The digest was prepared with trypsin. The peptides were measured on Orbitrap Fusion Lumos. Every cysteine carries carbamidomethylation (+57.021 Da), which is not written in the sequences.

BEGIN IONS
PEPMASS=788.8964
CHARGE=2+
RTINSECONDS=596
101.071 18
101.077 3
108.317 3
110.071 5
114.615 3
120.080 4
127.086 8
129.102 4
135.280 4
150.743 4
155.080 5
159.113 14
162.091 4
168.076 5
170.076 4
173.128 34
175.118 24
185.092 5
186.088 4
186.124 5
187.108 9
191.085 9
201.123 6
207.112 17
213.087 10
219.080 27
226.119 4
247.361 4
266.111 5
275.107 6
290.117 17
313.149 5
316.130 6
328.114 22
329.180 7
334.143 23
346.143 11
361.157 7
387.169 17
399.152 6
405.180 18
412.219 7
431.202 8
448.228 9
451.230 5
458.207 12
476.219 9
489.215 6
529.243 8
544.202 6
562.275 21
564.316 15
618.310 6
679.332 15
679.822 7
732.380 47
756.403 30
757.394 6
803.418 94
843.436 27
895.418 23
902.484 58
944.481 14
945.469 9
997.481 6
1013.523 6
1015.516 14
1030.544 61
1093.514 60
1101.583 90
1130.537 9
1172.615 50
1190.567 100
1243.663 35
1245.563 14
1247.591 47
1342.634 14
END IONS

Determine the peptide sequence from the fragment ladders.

The precursor is at m/z 788.8964, its charge is 2+, and its neutral mass is 1575.778 Da.

y series, C-terminal end first, starting from the mass of water plus a proton (19.018):
y1 175.118: +156.100 = R
y3 448.228: +273.110 = a gap that fits C(+57.02) + L/I, or S + W (order open)
y4 562.275: +114.047 = N
y6 732.380: +170.105 = a gap that fits A + V, or G + L/I (order open)
y7 803.418: +71.038 = A
y8 902.484: +99.066 = V
y9 1030.544: +128.060 = Q
y10 1101.583: +71.039 = A
y11 1172.615: +71.032 = A
y12 1243.663: +71.048 = A
Intact peptide (MH+) less the final y ion: 333.12 = a gap that fits M(+15.99) + W (order open)

The b ions, taken from the N-terminus, build up from a proton (1.007):
b2 187.108: +186.101 = a gap that fits S + V (order open)
b3 334.143: +147.035 = M(+15.99)
b4 405.180: +71.037 = A
b5 476.219: +71.039 = A
b? 1015.516: +539.297 = unidentified residues

These steps get as far as <gap 186.101>M(ox)AAAQVA<gap 170.105>N<gap 273.110>R, leaving the gaps open.

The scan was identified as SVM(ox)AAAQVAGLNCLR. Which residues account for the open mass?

186.101: SV, 186.100 by calculation
170.105: GL, 170.106 by calculation
273.110: C(cam)L, 273.115 by calculation
Its calculated mass is 1575.786 Da, and the precursor gives 1575.778.

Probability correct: 99%
Peak assignments: imm(Q) (101.07), a2 (159.11), y1 (175.12), b2 (187.11), int. M(ox)A-CO (191.09), int. M(ox)A (219.08), int. M(ox)AA (290.12), b3-H2O (316.13), b3 (334.14), b4-H2O (387.17), b4 (405.18), b5-CH4SO (412.22), y3-NH3 (431.20), y3 (448.23), b5-H2O (458.21), b5 (476.22), b6-H2O (529.24), y4 (562.28), y6 (732.38), y7 (803.42), y8 (902.48), y9-NH3 (1013.52), b11 (1015.52), y9 (1030.54), y10 (1101.58), y11 (1172.62), y12 (1243.66)